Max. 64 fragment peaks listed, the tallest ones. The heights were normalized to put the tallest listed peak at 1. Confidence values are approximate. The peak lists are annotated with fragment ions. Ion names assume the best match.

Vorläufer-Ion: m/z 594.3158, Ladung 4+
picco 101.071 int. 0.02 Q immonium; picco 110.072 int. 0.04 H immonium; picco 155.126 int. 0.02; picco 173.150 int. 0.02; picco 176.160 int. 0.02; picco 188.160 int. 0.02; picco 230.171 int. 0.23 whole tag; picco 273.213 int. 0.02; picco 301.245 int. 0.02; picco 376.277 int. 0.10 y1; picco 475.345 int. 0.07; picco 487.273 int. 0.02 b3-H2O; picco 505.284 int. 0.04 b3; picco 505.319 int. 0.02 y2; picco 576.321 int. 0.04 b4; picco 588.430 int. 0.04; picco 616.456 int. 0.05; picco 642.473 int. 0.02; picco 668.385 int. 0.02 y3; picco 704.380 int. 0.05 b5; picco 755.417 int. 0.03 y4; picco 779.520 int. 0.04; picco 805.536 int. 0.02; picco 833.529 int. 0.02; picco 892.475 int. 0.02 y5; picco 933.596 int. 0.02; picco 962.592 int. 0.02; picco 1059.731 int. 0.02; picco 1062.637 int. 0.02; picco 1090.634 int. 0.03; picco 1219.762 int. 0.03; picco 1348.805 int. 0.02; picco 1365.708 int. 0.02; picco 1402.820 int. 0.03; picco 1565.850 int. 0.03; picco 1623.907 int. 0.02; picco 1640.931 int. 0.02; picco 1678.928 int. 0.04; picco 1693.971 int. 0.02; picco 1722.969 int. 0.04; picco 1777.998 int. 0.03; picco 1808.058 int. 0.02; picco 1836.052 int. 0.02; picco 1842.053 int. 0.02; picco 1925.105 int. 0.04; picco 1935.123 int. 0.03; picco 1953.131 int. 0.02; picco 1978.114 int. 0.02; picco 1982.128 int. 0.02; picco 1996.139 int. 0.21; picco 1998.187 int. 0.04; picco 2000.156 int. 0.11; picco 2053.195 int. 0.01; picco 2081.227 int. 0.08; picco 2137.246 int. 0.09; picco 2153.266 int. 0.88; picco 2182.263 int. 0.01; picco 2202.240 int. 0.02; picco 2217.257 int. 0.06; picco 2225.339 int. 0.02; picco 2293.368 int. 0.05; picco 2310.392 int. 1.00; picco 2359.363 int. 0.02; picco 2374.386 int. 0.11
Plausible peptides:
1. (tmt)-TSSAQVEGGVHSLHSYEK(tmt), probability 90%
Modifications: a TMT 6/10/11-plex tag on the N-terminus and a TMT 6/10/11-plex tag on K18; Monoisotopic mass: 2373.2330 Da; Cleavages seen: 8 of 17; Protein match: Inosine-5'-monophosphate dehydrogenase 2 (IMPDH2, P12268); Taxon: Homo sapiens; Observed mass: 2373.234 Da; Order taken from the database: T1-S3, V6-L13

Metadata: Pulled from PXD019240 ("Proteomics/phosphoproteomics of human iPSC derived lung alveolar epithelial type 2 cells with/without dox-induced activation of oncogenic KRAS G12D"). Species of origin: Homo sapiens. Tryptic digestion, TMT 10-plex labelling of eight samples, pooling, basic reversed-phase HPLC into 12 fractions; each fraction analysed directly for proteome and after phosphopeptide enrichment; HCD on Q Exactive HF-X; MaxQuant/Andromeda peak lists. Conditions of this sample: strain: iPSC line with NKX2-1 GFP and SFTPC tdTomato reporters; material: iPSC-derived alveolar epithelial type 2 cells; genotype: doxycycline-inducible KRAS G12D in AAVS1; extract: whole proteome; tmt mix: doxycycline vs vehicle. The proteins were cleaved with trypsin. Instrument = Q Exactive HF-X. Fragment peaks have been charge-reduced to 1+ wherever their charge could be determined.